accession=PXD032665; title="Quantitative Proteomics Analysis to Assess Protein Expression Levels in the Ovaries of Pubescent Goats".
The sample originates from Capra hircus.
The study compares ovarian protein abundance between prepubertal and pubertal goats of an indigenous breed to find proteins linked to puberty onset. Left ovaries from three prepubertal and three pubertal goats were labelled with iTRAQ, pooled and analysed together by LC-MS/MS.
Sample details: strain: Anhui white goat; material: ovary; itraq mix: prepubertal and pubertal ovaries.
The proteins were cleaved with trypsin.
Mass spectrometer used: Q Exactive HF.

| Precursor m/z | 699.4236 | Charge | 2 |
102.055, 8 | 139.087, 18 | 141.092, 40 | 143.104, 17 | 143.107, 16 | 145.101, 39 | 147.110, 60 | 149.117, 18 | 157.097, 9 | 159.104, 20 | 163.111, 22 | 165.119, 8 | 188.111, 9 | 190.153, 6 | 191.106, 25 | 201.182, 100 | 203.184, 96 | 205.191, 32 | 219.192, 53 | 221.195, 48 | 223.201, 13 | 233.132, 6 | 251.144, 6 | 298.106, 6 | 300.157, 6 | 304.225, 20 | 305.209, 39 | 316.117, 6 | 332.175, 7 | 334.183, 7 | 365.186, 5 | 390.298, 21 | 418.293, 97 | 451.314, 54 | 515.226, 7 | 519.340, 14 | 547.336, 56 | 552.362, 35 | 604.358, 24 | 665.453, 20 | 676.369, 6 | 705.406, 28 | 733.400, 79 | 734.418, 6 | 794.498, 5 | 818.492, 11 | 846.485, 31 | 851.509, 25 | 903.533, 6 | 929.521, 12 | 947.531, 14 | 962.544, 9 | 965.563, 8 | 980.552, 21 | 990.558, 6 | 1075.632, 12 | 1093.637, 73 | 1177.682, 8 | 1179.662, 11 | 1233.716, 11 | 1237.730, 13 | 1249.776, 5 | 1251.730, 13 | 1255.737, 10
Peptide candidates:
- (+304.21)-LEGELTK(+304.21), very high
Chemical formula: C48[13C]14H108N14[15N]2O19
Calculated mass: 1396.8387 Da
Mass error: -4.3 ppm
Matched intensity: 40%
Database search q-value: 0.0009
Marked peaks:
102.055, 8 <imm E> | 139.087, 18 <n/a> | 141.092, 40 <n/a> | 143.104, 17 <n/a> | 143.107, 16 <n/a> | 145.101, 39 <n/a> | 147.110, 60 <n/a> | 149.117, 18 <n/a> | 157.097, 9 <n/a> | 159.104, 20 <n/a> | 163.111, 22 <n/a> | 165.119, 8 <n/a> | 188.111, 9 <n/a> | 190.153, 6 <n/a> | 191.106, 25 <n/a> | 201.182, 100 <n/a> | 203.184, 96 <n/a> | 205.191, 32 <n/a> | 219.192, 53 <n/a> | 221.195, 48 <n/a> | 223.201, 13 <n/a> | 233.132, 6 <n/a> | 251.144, 6 <n/a> | 298.106, 6 <n/a> | 300.157, 6 <n/a> | 304.225, 20 <n/a> | 305.209, 39 <whole tag> | 316.117, 6 <n/a> | 332.175, 7 <n/a> | 334.183, 7 <n/a> | 365.186, 5 <n/a> | 390.298, 21 <a1+> | 418.293, 97 <b1+> | 451.314, 54 <y1+> | 515.226, 7 <n/a> | 519.340, 14 <a2+> | 547.336, 56 <b2+> | 552.362, 35 <y2+> | 604.358, 24 <b3+> | 665.453, 20 <y3+> | 676.369, 6 <n/a> | 705.406, 28 <a4+> | 733.400, 79 <b4+> | 734.418, 6 <n/a> | 794.498, 5 <n/a> | 818.492, 11 <a5+> | 846.485, 31 <b5+> | 851.509, 25 <y5+> | 903.533, 6 <n/a> | 929.521, 12 <b6-H2O+> | 947.531, 14 <b6+> | 962.544, 9 <y6-H2O+> | 965.563, 8 <n/a> | 980.552, 21 <y6+> | 990.558, 6 <n/a> | 1075.632, 12 <n/a> | 1093.637, 73 <n/a> | 1177.682, 8 <n/a> | 1179.662, 11 <n/a> | 1233.716, 11 <n/a> | 1237.730, 13 <n/a> | 1249.776, 5 <n/a> | 1251.730, 13 <n/a> | 1255.737, 10 <n/a>